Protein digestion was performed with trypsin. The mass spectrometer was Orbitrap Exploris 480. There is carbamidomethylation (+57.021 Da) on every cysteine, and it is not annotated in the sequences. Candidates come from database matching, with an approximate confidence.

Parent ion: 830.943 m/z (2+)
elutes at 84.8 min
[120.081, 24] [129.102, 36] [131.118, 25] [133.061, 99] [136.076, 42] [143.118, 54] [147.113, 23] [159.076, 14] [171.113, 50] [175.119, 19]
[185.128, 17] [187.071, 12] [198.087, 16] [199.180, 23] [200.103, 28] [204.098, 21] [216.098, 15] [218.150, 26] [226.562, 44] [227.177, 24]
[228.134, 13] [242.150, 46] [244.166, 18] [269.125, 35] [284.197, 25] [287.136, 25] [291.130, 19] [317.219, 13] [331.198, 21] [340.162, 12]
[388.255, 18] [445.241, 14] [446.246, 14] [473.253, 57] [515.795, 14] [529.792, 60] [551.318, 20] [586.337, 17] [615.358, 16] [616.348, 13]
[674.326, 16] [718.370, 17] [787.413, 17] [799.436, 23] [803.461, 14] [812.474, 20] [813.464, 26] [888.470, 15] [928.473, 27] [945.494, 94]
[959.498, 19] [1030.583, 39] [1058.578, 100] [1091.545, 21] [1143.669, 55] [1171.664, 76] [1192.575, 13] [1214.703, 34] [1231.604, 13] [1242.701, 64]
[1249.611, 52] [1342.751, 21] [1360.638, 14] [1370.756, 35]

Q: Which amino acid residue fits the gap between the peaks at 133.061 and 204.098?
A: Subtraction gives 71.037, which matches the residue mass of alanine (A) (71.037).

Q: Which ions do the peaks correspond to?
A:
m/z 120.081: immonium F
m/z 133.061: y_1
m/z 136.076: immonium Y
m/z 159.076: internal-SA
m/z 185.128: internal-IA
m/z 187.071: y_2-17
m/z 198.087: internal-QS-18
m/z 199.180: internal-II-28
m/z 200.103: internal-AQ
m/z 204.098: y_2
m/z 216.098: internal-QS
m/z 227.177: internal-II
m/z 228.134: internal-LN
m/z 269.125: internal-AQS-18
m/z 287.136: internal-AQS
m/z 291.130: y_3
m/z 473.253: b_8^2
m/z 529.792: b_9^2
m/z 586.337: b_10^2
m/z 718.370: b_6
m/z 928.473: b_8-17
m/z 945.494: b_8
m/z 1030.583: a_9
m/z 1058.578: b_9
m/z 1143.669: a_10
m/z 1171.664: b_10
m/z 1214.703: a_11
m/z 1242.701: b_11
m/z 1370.756: b_12

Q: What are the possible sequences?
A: RPYGPFLNIIAQSAN - almost certain

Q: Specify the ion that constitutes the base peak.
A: m/z 1058.578 is assigned as b_9, that is, the first 9 residues (RPYGPFLNI), charge 1+.

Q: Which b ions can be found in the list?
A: b6, b8, b9, b10, b11 and b12.